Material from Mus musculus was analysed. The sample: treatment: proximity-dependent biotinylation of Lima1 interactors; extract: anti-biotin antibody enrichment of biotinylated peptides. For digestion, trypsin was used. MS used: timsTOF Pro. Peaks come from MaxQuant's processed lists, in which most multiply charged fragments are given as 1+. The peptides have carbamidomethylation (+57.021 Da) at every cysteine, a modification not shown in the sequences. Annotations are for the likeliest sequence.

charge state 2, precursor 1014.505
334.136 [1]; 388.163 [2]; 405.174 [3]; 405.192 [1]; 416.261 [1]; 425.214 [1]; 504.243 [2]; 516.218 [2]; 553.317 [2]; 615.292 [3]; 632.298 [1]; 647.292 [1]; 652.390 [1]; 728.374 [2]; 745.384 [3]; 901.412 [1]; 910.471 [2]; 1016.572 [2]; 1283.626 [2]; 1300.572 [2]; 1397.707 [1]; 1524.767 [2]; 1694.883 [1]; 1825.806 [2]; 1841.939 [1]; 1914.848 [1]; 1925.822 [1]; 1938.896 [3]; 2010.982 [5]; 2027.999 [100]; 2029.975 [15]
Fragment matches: y3 = 416.26; y4 = 553.32; y5 = 652.39; y7 = 910.47; y11 = 1283.63; y13 = 1524.77; y15 = 1694.88; y16 = 1841.94; b3 = 334.14; b4 = 405.17; b5 = 504.24; b6 = 632.30; b7 = 745.38; p = 2028.00
Leading candidate: GEFAVQLSSAQEEVHQLR (probable, 90%)
Chemical formula: C87H138N26O30
Share of listed intensity explained: 73%
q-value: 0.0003
From protein: LEK1 (Cenpf, Q155P7)
Location: 2101-2118
Protein's organism: Mus musculus
Order not shown by the fragments: G1-E2, S8-Q11, Q16-R18